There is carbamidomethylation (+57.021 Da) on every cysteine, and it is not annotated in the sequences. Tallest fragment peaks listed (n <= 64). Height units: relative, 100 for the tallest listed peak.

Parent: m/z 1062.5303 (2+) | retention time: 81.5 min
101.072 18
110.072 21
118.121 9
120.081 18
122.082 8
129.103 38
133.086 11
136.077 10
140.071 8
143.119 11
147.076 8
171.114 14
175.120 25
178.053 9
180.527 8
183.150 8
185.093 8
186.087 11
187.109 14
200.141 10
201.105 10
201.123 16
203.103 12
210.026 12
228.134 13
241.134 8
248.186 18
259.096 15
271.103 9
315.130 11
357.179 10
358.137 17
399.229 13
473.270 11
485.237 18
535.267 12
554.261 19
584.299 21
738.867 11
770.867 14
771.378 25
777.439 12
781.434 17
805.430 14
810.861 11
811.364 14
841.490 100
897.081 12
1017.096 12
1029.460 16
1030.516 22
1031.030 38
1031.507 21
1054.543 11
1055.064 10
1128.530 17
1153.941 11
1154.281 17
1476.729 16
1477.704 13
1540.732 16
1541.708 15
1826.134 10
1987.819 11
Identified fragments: Q immonium 101.07, H immonium 110.07, a2 143.12, b2 171.11, y1 175.12, b4 399.23, y4 535.27, b6 584.30, y13-CH4SO++ 738.87, y13++ 770.87, y8 1029.46, parent-CH4SO++ 1030.52, y9 1128.53, y13-CH4SO 1476.73, y13 1540.73
Assignment: VAVEGQPDSIVHDIENM(+15.99)VR
P(correct): 0.90
Modifications: oxidation on M17 | Calculated monoisotopic mass: 2123.0317 Da | Share of listed intensity explained: 25% | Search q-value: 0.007 | Residues whose order the peaks leave open: V1-A2, V3-E4, G5-Q6, P7-I10, H12-E15, N16-V18

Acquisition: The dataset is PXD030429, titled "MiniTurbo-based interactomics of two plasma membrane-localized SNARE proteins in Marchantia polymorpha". Derived from Marchantia polymorpha. The study sets up miniTurbo-based proximity biotin labelling in the liverwort Marchantia polymorpha, using the plasma membrane SNARE proteins MpSYP12A and MpSYP13B as baits. Streptavidin pulldowns are compared with a Myc co-immunoprecipitation approach to identify candidate interactors of each SNARE. The proteins had been digested by trypsin. Fragmentation was carried out by HCD, with Q Exactive as the instrument.